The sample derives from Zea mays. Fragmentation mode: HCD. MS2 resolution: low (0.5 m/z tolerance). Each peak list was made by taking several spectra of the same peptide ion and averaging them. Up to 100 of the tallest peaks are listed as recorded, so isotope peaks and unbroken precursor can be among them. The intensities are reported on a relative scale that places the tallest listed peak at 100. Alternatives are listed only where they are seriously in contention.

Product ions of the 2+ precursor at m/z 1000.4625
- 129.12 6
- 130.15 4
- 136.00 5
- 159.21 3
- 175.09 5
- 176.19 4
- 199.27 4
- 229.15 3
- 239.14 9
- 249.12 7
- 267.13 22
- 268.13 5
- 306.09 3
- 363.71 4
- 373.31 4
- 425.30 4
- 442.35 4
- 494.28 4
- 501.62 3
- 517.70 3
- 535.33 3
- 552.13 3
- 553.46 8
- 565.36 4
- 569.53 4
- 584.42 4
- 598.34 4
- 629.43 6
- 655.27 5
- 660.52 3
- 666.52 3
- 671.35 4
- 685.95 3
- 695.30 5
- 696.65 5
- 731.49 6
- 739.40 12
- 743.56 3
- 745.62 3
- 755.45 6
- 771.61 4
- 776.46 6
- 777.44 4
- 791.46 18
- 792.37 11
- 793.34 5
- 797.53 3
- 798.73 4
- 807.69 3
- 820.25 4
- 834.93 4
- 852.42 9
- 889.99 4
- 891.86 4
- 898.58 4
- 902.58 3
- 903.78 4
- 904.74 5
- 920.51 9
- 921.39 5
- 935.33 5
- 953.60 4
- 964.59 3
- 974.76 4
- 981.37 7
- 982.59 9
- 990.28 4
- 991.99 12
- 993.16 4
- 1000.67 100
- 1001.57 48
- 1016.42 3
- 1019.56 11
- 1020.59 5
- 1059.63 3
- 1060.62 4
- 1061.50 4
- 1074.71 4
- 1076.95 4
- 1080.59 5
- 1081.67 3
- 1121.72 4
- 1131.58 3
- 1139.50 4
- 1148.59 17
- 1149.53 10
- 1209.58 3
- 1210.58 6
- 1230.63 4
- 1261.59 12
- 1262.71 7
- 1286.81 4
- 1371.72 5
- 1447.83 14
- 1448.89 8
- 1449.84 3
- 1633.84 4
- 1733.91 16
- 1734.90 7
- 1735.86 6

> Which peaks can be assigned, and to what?
159.21	imm(W)
175.09	y1
239.14	a2
249.12	b2-H2O
267.13	b2
425.30	b4
494.28	y4
535.33	b5-H2O
553.46	b5
565.36	y5
739.40	b6
791.46	y7
792.37	y7 isotope
852.42	b7
920.51	y8
921.39	y8 isotope
964.59	b8-NH3
981.37	b8
1019.56	y9
1020.59	y9 isotope
1080.59	b9
1081.67	b9 isotope
1131.58	y10-NH3
1148.59	y10
1149.53	y10 isotope
1209.58	b10
1261.59	y11
1262.71	y11 isotope
1447.83	y12
1448.89	y12 isotope
1733.91	y15
1734.90	y15 isotope

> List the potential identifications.
HETGQWIEVEPEAMSTR
Probability correct: 99%
Other contenders: none in contention

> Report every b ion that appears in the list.
b2, b4, b5, b6, b7, b8, b9 and b10.

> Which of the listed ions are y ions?
y1, y4, y5, y7, y8, y9, y10, y11, y12 and y15.

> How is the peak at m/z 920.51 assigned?
That peak, m/z 920.51, is y8: the last 8 residues (EPEAMSTR), charge 1+.